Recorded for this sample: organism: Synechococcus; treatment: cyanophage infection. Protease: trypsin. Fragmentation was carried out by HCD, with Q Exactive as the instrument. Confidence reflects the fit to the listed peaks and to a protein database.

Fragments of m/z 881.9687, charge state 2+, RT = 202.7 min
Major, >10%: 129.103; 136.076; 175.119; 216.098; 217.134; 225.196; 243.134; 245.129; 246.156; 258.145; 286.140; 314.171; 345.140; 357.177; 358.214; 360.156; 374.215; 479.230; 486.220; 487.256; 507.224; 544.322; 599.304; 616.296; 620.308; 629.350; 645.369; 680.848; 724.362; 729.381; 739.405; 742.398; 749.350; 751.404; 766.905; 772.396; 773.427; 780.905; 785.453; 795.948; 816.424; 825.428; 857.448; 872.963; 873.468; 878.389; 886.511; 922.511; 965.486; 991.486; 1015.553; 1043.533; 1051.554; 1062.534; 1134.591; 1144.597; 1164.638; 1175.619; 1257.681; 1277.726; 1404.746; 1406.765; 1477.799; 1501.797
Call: (cam)-DLAELIEHRPESLAL [80%] / D(cam)LAELIEHRPESLAL [10%]
These differ only in where the modification sits.
Measured neutral mass: 1761.923 Da
Assigned peaks, assuming the first: 243.134 (int. EL), 258.145 (a2+), 286.140 (b2+), 314.171 (int. LAE), 357.177 (b3+), 486.220 (b4+), 599.304 (b5+), 629.350 (y6+), 680.848 (b11++), 724.362 (b12++), 739.405 (y13++), 772.396 (b13-NH3++), 780.905 (b13++), 785.453 (y7+), 795.948 (y14++), 816.424 (b14++), 872.963 (parent-H2O++), 873.468 (parent-H2O++ isotope), 922.511 (y8+), 1051.554 (y9+), 1134.591 (b9+), 1164.638 (y10+), 1277.726 (y11+), 1406.765 (y12+), 1477.799 (y13+)